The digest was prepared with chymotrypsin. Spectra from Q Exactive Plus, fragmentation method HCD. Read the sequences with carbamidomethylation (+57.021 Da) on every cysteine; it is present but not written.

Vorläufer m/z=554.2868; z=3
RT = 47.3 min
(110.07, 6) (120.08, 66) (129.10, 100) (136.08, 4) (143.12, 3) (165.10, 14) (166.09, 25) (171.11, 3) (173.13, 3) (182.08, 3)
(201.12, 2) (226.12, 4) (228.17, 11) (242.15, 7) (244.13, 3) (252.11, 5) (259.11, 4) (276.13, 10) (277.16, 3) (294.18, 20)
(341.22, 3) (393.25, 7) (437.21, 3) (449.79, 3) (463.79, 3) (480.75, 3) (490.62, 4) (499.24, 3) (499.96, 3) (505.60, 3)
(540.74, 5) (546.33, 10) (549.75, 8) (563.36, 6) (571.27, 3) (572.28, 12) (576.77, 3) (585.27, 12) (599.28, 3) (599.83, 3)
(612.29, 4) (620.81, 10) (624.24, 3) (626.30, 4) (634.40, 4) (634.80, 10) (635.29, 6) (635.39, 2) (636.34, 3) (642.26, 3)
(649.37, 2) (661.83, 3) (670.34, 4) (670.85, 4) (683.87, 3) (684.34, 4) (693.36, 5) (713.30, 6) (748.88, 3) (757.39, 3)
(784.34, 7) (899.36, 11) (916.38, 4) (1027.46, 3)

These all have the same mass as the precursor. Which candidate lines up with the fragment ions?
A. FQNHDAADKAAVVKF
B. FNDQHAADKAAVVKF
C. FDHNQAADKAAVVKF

A
Ion types: b and y; matched: 18 for A, 15 for B and 15 for C.

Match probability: 0.99
Ions assigned:
mz,ion
110.07,imm. H
120.08,imm. F
143.12,internal AV-CO
166.09,y1
171.11,internal AV
228.17,internal VK
242.15,internal AAV
244.13,internal DK
252.11,internal NH
259.11,b2-NH3
276.13,b2
277.16,y2-NH3
294.18,y2
341.22,internal AAVV
393.25,y3
540.74,b10-H2O 2+
546.33,y5-NH3
549.75,b10 2+
563.36,y5
585.27,b11 2+
634.40,y6
634.80,b12 2+
636.34,y12 2+
642.26,b5
684.34,b13 2+
693.36,y13 2+
713.30,b6
748.88,y14-NH3 2+
757.39,y14 2+
784.34,b7
899.36,b8
1027.46,b9